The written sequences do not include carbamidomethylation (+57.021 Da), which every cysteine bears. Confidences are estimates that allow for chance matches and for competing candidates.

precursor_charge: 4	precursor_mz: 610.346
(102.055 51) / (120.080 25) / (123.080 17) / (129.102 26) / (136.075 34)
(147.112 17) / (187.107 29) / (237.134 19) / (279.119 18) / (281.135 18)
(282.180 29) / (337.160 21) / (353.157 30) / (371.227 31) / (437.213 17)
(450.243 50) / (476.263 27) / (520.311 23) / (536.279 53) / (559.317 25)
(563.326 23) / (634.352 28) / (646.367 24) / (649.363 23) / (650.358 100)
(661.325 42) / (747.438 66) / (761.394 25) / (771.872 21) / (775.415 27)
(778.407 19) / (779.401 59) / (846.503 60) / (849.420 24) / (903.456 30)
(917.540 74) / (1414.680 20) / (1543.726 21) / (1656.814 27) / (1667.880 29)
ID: LNKVISELNGKNIEDVIAQGVGK, probability 0.60
Neutral mass: 2437.355 Da
Marked peaks: {"147.112": "y1", "559.317": "y6", "1667.880": "b15", "129.102": "y1-H2O", "187.107": "y2-NH3", "102.055": "imm. E"}

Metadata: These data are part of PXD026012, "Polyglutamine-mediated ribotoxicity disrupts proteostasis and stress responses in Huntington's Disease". Species in the dataset: Homo sapiens and Mus musculus. Digest: trypsin. Processing: isotope clusters collapsed and converted to charge 1; other peaks left as measured.